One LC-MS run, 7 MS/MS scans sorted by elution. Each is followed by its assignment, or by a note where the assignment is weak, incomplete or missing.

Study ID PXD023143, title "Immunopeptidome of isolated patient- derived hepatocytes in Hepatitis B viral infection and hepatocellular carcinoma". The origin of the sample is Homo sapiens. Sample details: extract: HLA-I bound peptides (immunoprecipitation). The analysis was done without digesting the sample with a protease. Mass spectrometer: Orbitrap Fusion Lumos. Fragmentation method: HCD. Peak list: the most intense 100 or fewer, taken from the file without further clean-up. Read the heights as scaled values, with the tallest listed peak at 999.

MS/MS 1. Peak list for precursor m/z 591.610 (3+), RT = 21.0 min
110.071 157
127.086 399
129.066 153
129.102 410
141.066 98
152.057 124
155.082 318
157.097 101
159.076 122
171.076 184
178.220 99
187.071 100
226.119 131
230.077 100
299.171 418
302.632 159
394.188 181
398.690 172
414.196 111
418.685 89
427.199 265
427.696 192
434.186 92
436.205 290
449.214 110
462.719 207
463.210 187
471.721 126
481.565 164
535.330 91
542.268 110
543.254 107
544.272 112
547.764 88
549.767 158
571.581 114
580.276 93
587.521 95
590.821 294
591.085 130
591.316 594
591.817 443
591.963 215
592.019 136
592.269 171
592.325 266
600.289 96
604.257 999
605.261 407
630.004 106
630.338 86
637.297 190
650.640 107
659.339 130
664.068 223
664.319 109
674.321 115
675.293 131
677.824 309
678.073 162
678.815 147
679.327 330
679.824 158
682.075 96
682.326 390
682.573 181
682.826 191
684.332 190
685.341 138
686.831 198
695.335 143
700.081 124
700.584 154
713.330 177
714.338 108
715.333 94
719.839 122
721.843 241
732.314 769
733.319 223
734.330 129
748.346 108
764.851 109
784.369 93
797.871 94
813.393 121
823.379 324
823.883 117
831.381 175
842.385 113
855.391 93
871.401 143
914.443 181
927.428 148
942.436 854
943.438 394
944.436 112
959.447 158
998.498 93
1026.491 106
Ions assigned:
y4 449.214
y6 +EP 675.293
y7 +G 732.314
y8 +V 831.381
b4 427.199
b8 871.401
b9 +A 942.436
y8-H2O 813.393
a9 914.443
y7 iso1 733.319
b9 iso1 943.438
b9 iso2 944.436
Peptide call: QNPSDVMVAVGEPAVME
Est. probability: 0.30

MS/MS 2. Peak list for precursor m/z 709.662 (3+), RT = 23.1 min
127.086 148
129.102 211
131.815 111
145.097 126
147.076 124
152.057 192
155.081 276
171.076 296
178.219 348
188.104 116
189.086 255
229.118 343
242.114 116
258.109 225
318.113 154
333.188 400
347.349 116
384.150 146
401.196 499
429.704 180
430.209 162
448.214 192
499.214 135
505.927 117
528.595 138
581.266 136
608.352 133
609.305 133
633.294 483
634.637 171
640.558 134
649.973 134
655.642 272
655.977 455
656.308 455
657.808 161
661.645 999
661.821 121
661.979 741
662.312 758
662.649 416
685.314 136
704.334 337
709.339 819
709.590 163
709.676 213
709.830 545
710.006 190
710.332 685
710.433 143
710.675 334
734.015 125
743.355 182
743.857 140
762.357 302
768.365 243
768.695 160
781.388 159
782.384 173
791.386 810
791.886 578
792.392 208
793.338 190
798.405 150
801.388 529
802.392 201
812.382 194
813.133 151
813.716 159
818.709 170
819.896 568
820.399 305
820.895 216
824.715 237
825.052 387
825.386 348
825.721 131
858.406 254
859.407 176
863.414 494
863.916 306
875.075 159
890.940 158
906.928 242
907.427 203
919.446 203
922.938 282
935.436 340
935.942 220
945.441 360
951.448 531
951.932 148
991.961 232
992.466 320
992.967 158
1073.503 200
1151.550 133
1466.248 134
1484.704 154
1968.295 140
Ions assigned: nothing assigned
Peptide call: unidentified

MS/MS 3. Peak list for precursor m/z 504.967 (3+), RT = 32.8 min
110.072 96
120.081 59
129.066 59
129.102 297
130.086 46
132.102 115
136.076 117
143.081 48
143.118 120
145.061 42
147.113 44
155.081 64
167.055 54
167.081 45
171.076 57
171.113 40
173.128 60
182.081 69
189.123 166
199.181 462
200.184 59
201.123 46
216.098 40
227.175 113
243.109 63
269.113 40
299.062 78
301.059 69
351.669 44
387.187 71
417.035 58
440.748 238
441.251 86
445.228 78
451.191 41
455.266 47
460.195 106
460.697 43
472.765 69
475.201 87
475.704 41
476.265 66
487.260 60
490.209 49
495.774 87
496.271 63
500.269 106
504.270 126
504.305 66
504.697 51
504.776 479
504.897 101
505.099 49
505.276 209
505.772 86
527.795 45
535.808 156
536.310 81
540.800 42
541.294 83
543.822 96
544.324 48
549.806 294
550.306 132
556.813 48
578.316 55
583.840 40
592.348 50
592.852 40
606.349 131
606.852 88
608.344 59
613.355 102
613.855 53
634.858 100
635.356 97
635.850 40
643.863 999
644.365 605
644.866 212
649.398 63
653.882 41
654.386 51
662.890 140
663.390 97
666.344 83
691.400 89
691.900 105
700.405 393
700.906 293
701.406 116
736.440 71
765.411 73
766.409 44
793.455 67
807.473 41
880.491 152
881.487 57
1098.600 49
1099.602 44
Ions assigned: nothing assigned
Peptide call: unknown

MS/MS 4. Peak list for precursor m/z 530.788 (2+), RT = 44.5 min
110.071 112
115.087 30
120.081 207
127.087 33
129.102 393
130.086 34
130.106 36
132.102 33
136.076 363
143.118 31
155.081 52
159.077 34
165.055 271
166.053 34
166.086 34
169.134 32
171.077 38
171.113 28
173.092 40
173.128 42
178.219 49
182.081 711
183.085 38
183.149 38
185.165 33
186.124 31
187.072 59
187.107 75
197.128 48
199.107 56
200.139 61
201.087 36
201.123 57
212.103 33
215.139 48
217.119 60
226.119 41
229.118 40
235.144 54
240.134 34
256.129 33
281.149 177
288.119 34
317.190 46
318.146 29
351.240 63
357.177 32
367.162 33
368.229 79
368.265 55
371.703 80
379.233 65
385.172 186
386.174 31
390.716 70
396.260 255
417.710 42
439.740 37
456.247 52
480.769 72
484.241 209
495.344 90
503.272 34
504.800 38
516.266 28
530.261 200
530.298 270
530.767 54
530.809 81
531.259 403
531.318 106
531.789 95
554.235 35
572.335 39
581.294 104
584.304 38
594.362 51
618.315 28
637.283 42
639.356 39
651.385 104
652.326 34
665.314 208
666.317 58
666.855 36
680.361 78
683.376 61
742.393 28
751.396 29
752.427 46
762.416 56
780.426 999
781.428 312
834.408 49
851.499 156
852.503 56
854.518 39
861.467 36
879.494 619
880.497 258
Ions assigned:
y1 +Y 182.081
y2 +V 281.149
y6 665.314
b2 +KA 200.139
b4 +PV 396.260
b6 +PT 594.362
b7 +G 651.385
b8 +E 780.426
b8++ 390.716
b9 +V 879.494
b4-NH3 379.233
b7-H2O++ 317.190
b8-H2O 762.416
a4 368.265
a8 752.427
a9 851.499
int TG 159.077
int PV-CO 169.134
int PT-CO 171.113
int GE 187.072
int PV 197.128
int PT 199.107
int EV-CO 201.123
int EV 229.118
int PTG 256.129
int TGE 288.119
int PTGE 385.172
int PTGEV 484.241
int PVPTGE 581.294
imm(Y) 136.076
y1 iso1 183.085
int PTGE iso1 386.174
y6 iso1 666.317
b8 iso1 781.428
a9 iso1 852.503
b9 iso1 880.497
Peptide call: KAPVPTGEVY
Est. probability: 0.95
PTMs: none
Formula: C49H77N11O15
Share of listed intensity explained: 56%
Protein: Calnexin (CANX, P27824)
Taxon: Homo sapiens
Order not fixed by the main ion series: K1-A2, P3-V4, P5-T6

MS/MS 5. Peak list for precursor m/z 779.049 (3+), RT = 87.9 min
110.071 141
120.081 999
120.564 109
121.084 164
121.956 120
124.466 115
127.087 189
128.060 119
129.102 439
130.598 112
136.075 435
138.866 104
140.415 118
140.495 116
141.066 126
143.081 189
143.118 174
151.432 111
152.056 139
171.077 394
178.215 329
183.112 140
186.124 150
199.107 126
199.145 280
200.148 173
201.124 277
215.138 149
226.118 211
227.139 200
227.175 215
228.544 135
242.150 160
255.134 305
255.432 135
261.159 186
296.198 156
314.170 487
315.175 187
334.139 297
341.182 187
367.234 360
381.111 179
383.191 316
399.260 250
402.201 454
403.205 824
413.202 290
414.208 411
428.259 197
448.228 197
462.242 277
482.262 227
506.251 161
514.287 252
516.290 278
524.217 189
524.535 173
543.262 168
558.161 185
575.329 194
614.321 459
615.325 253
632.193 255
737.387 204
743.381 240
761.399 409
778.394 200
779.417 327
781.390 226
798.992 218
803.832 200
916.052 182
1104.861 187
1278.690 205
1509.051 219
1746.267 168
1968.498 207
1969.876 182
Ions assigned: nothing assigned
Peptide call: unidentified

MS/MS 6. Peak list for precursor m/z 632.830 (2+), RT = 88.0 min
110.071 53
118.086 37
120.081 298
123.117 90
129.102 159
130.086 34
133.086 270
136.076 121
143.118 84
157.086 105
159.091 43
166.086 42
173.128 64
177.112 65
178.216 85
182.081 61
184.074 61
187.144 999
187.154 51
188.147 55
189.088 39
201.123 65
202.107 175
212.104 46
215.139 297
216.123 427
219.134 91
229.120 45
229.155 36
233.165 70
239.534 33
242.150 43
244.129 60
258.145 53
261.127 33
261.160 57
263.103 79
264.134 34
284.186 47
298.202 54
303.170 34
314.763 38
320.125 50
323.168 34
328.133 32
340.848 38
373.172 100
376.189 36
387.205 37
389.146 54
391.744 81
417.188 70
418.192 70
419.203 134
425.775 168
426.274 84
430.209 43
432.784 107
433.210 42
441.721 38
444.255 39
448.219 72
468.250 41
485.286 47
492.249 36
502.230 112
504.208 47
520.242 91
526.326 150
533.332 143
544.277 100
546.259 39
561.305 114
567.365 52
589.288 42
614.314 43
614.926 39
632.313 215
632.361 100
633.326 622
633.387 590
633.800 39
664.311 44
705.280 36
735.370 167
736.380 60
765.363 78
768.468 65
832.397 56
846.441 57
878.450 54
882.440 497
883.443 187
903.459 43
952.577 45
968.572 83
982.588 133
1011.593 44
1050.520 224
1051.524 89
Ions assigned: nothing assigned
Peptide call: unknown

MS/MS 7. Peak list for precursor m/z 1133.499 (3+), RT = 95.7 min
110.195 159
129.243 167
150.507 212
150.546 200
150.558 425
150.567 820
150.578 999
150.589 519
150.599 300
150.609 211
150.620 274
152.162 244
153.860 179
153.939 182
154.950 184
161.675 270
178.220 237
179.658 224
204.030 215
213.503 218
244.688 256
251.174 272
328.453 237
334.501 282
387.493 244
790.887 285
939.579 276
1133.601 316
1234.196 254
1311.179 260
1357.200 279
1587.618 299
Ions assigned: nothing assigned
Peptide call: not identified